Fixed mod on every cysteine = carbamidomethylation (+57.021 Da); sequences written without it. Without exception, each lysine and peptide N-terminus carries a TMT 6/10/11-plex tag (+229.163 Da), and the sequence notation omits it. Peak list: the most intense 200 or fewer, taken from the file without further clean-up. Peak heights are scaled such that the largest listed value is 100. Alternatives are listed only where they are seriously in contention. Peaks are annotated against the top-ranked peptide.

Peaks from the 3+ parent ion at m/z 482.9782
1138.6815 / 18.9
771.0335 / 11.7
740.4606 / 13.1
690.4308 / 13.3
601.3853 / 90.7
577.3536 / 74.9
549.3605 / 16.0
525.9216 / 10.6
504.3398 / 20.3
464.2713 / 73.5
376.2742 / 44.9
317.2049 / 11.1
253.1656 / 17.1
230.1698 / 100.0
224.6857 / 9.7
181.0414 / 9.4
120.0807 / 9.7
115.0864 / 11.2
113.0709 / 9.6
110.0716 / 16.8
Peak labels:
* 376.2742 = y1
* 504.3398 = y2
* 601.3853 = y3
* 317.2049 = b1
* 464.2713 = b2
* 577.3536 = b3
* 690.4308 = b4
* 740.4606 = y4-NH3
* 549.3605 = a3
* 120.0807 = Imm-F
* 230.1698 = tag ion
Best match: SFIIRPQK, probability 0.99
Formula: C62[13C]8H117N15[15N]2O15 | Protein: Focal adhesion kinase 1 (PTK2, Q05397) | Protein's organism: Homo sapiens | Observed mass: 1445.913 Da | Cleavage: one end was not made by the enzyme | Stretches of unproven order: none

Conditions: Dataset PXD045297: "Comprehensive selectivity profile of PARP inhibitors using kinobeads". The sample was taken from Homo sapiens. Experimental condition: material: lysate mix of HEK293, K-562, HepG2 cells and placenta; method: kinobeads pull-down, TMT labelled. Digest: trypsin.